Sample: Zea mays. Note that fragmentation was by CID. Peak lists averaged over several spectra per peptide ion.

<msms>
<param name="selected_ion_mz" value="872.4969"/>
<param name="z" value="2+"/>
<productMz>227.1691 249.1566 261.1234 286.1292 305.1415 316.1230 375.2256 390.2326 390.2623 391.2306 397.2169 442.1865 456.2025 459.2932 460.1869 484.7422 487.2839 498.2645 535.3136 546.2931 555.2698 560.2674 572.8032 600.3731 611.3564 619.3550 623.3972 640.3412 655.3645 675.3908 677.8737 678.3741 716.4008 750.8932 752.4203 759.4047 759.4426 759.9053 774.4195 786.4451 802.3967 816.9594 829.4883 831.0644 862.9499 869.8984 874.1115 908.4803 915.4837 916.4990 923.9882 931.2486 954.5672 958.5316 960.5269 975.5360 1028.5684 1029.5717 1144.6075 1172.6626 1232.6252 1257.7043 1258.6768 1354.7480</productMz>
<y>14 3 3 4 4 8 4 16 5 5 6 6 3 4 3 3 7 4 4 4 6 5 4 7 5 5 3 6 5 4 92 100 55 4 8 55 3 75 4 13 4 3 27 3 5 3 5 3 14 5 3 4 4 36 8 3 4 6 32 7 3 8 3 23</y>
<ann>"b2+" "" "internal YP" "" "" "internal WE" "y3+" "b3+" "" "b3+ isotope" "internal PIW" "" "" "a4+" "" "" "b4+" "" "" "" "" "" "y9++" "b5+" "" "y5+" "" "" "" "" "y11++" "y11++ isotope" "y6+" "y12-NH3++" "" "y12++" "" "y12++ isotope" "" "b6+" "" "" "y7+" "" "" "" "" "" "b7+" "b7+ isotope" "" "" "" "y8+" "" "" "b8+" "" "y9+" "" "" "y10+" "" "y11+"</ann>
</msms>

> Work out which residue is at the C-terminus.
R (arginine).

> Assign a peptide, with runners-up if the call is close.
LLYPIWELPIMSIR
How sure: 0.99

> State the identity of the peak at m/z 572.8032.
The ion observed at m/z 572.8032 is y9++. It represents the last 9 residues (WELPIMSIR), charge 2+.

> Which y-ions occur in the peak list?
y3, y5, y6, y7, y8, y9, y10, y11 and y12.

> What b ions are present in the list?
b2, b3, b4, b5, b6, b7 and b8.